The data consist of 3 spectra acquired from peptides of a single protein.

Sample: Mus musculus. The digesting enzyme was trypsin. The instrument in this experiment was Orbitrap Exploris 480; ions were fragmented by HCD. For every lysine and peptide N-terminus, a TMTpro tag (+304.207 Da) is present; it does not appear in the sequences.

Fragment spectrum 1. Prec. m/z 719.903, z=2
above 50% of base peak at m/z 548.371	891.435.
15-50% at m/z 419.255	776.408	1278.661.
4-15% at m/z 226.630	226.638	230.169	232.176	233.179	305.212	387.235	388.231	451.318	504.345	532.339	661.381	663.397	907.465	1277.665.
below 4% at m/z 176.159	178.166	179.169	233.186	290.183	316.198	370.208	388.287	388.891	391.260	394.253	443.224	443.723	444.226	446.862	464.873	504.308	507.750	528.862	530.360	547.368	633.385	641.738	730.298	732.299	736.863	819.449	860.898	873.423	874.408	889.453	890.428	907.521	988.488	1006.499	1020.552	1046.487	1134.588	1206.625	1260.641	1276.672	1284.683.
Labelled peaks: 305.212 (whole tag), 391.260 (a1), 419.255 (b1), 451.318 (y1), 504.345 (a2), 530.360 (y2-H2O), 532.339 (b2), 548.371 (y2), 633.385 (a3), 661.381 (b3), 663.397 (y3), 776.408 (b4), 873.423 (b5-H2O), 874.408 (b5-NH3), 889.453 (y5-H2O), 891.435 (b5), 907.465 (y5), 988.488 (b6), 1020.552 (y6)
Match: NIEDDPK
Probability correct: 99%

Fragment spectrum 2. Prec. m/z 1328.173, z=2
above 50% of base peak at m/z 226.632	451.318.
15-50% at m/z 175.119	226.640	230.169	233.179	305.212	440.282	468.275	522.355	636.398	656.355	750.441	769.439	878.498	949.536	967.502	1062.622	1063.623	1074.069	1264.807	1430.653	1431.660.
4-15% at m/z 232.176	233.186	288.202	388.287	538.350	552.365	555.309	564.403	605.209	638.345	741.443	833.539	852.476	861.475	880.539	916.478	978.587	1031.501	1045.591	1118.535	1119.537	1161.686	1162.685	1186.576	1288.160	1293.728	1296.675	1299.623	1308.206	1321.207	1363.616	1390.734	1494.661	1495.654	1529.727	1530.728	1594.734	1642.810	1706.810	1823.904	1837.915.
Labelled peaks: 305.212 (whole tag), 440.282 (a1), 451.318 (y1), 468.275 (b1), 522.355 (y2), 555.309 (b2), 636.398 (y3), 638.345 (b3-H2O), 656.355 (b3), 741.443 (a4), 750.441 (y4), 769.439 (b4), 852.476 (b5-CH4SO), 861.475 (y5-NH3), 878.498 (y5), 916.478 (b5), 949.536 (y6), 967.502 (b6-CH4SO), 1031.501 (b6), 1045.591 (y7-NH3), 1062.622 (y7), 1063.623 (y7 isotope), 1118.535 (b7), 1119.537 (b7 isotope), 1161.686 (y8), 1162.685 (y8 isotope), 1299.623 (b9-CH4SO), 1363.616 (b9), 1430.653 (b10-CH4SO), 1431.660 (b10-CH4SO isotope), 1494.661 (b10), 1495.654 (b10 isotope), 1529.727 (b11-CH4SO), 1530.728 (b11-CH4SO isotope), 1642.810 (b12-CH4SO), 1706.810 (b12)
Match: YSTLM[Oxidation]DSMNMVLAQNNAK
Probability correct: 99%

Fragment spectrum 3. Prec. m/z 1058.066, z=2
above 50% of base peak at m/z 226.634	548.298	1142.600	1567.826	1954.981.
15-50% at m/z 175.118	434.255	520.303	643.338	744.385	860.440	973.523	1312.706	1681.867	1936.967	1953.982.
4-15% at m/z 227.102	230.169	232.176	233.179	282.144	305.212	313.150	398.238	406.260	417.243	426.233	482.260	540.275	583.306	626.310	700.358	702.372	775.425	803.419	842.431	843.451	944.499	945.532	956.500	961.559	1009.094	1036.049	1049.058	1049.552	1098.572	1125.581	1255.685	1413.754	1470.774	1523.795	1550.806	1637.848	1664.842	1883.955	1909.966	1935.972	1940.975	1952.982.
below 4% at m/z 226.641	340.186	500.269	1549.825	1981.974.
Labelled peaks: 175.118 (y1), 227.102 (int. PE), 305.212 (whole tag), 313.150 (int. PGTG), 340.186 (int. PEI), 406.260 (a1), 417.243 (y3), 426.233 (int. PGTGI), 434.255 (b1), 500.269 (int. PTTVT), 520.303 (a2), 548.298 (b2), 626.310 (y5-NH3), 643.338 (y5), 702.372 (b4), 744.385 (y6), 775.425 (a5), 803.419 (b5), 842.431 (b6-H2O), 843.451 (y7), 860.440 (b6), 944.499 (y8), 945.532 (a7), 956.500 (b7-NH3), 973.523 (b7), 1049.058 (p-H2O^2), 1049.552 (p-NH3^2), 1125.581 (y10-NH3), 1142.600 (y10), 1255.685 (y11), 1312.706 (y12), 1413.754 (y13), 1470.774 (y14), 1549.825 (y15-H2O), 1550.806 (y15-NH3), 1567.826 (y15), 1664.842 (y16-NH3), 1681.867 (y16)
Match: ENPGTGIPTTVTPEIER
Probability correct: 99%

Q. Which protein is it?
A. Nebulin (Neb, A0A571BF58).